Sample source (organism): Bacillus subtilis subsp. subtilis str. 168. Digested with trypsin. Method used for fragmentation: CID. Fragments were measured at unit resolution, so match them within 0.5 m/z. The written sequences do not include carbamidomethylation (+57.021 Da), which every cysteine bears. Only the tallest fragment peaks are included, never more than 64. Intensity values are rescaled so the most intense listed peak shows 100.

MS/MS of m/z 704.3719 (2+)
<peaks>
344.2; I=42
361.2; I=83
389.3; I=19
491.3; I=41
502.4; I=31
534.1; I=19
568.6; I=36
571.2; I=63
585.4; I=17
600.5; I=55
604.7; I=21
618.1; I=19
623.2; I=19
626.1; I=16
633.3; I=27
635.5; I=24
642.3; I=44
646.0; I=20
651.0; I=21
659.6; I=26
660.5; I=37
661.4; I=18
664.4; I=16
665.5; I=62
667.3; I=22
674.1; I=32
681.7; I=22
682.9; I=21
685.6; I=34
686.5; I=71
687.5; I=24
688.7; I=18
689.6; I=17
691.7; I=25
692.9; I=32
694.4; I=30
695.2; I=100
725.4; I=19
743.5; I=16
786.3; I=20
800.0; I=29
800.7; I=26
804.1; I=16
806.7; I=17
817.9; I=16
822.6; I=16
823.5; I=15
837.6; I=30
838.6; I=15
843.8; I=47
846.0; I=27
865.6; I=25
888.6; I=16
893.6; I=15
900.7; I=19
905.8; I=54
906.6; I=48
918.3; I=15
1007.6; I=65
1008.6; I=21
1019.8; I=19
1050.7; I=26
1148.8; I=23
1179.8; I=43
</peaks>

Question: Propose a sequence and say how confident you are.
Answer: VEEGQTVYIEKL
Reliability: 0.99

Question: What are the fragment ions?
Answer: {"389.3": "y3", "502.4": "y4", "665.5": "y5", "865.6": "y7", "1050.7": "y9", "1179.8": "y10", "743.5": "b7", "1019.8": "b9", "1148.8": "b10", "725.4": "b7-H2O", "888.6": "b8-H2O", "695.2": "prec-H2O^2"}

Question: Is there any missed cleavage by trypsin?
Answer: Yes, 1; the enzyme did not cut after K11.

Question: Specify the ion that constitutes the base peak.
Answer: You are looking at prec-H2O^2 at m/z 695.2, which corresponds to the whole peptide after loss of water.

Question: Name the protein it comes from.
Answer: Large ribosomal subunit protein bL21 (rplU, P26908), residues 14 to 25.